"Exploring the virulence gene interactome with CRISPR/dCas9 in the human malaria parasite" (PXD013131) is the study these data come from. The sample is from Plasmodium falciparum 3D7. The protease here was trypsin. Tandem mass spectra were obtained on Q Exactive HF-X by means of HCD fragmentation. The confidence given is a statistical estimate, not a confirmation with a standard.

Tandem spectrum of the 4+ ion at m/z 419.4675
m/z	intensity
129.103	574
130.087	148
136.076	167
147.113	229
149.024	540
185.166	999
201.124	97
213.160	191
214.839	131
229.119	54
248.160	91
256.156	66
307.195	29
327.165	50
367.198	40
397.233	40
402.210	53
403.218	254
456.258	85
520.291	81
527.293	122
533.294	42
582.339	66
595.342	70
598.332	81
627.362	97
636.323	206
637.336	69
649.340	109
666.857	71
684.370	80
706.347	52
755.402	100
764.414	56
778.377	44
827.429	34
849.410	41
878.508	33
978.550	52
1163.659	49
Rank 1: AAIRDAIDAEEMNKK - 0.99
Bonds covered: 7 of 14
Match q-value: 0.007
Source protein: Cell division cycle protein 48 homologue, putative (PF3D7_0619400, C6KT34)
Taxon: Plasmodium falciparum
Observed mass: 1673.841 Da
Order taken from the database: A1-D5, I7-D8, M12-K14
Explained peaks: [(129.103, "y1-H2O+"), (130.087, "y1-NH3+"), (147.113, "y1+"), (520.291, "y4+"), (527.293, "b5+"), (598.332, "b6+"), (649.340, "y5+"), (778.377, "y6+"), (849.410, "y7+")]